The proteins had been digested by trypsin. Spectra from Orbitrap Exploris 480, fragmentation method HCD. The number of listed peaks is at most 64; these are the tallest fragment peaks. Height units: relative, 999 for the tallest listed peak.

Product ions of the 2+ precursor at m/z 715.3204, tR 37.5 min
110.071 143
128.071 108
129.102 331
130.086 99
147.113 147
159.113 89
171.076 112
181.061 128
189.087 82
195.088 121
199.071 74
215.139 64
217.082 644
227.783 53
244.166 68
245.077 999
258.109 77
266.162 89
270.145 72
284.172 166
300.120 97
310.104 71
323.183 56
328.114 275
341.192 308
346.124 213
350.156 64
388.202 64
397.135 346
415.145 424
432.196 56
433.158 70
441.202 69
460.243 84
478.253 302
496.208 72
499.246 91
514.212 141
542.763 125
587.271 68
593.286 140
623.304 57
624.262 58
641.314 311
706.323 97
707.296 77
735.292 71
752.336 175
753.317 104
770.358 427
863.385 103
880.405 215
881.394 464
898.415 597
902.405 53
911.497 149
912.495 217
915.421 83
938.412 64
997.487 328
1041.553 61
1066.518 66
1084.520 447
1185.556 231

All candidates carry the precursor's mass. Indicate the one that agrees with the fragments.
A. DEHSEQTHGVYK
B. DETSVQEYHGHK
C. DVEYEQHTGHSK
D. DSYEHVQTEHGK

(B)
b and y ions matched: 4 for A, 16 for B, 1 for C and 2 for D.

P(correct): 99%
Ion assignments:
245.077	b2
217.082	a2
898.415	y7
881.394	y7-NH3
1084.520	y9
770.358	y6
415.145	b4-H2O
129.102	y1-H2O
997.487	y8
641.314	y5
341.192	y3
478.253	y4
328.114	b3-H2O
1185.556	y10
880.405	y7-H2O
346.124	b3
284.172	y2
147.113	y1
110.071	imm. H
514.212	b5-H2O
593.286	y10²⁺
542.763	y9²⁺
195.088	internal HG
171.076	internal TS-H2O
130.086	y1-NH3
499.246	y8²⁺
266.162	y2-H2O
460.243	y4-H2O
189.087	internal TS
258.109	internal QE
433.158	b4
441.202	y7-NH3²⁺
323.183	y3-H2O